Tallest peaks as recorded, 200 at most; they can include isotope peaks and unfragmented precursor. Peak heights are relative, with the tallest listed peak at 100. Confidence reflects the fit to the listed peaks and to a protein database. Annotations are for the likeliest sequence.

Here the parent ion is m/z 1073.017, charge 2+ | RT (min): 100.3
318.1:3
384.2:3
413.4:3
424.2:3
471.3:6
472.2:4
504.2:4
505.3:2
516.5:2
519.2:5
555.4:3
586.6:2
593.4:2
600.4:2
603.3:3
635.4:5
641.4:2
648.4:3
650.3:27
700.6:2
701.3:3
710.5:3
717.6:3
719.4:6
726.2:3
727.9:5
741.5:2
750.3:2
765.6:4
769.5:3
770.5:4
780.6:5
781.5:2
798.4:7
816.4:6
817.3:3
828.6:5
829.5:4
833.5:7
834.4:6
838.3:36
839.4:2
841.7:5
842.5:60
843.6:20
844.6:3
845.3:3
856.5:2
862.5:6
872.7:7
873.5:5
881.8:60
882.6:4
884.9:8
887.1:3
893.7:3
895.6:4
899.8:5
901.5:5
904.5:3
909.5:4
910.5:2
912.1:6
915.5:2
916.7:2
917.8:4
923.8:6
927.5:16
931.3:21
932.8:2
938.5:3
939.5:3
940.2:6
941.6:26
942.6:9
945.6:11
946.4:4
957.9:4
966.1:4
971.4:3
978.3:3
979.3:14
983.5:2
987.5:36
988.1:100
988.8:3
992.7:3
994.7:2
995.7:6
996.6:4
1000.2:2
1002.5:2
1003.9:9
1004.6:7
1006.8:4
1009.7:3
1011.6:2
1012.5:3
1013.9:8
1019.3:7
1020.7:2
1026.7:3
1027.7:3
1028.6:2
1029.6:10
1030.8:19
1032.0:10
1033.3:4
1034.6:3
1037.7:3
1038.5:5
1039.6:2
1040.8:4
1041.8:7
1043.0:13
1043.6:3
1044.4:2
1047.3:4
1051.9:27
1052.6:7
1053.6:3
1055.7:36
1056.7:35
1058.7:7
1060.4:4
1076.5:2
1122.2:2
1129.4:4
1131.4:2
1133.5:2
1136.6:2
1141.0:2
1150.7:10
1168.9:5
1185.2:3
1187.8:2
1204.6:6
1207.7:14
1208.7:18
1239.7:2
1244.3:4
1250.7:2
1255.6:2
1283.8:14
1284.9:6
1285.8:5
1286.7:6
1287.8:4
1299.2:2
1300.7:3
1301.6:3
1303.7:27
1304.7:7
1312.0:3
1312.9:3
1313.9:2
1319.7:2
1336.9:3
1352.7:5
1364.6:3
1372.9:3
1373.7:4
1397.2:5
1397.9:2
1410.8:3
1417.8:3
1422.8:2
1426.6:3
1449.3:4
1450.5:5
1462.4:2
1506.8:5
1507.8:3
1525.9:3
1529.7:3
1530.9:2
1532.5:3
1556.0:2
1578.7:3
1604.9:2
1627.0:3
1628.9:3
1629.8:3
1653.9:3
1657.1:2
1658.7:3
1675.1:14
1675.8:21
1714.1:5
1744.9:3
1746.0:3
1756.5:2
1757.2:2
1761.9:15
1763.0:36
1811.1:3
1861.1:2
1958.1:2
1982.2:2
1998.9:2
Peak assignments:
ion	m/z
y4	519.2
y5 +E	648.4
y6 +A	719.4
y7 +N	833.5
y10 +FGL	1150.7
y11 +G	1207.7
y14 +GNQ	1506.8
y16 +PA	1675.1
y16^2+	838.3
y17 +S	1761.9
y17^2+	881.8
y18^2+ +V	931.3
y19^2+ +L	987.5
b3 +(carb)-QLV	384.2
b4 +S	471.3
b9	938.5
b10 +G	995.7
b16	1627.0
b10 13C	996.6
y14 13C	1507.8
Best match: (carb)-QLVSPAGNQGFGLNAEEENK
How sure: moderate, 75%
Alternative assignments: nothing close
Neutral mass: 2144.019 Da

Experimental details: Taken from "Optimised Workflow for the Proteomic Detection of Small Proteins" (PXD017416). The sample was sourced from Bacillus subtilis subsp. subtilis str. 168. Experimental condition: strain: 168 trp+; material: cells; extract: Lys-C digest; method: LTQ Orbitrap Elite, CID. The fragments were produced by CID. The fragment scans are low resolution (about ±0.5 m/z).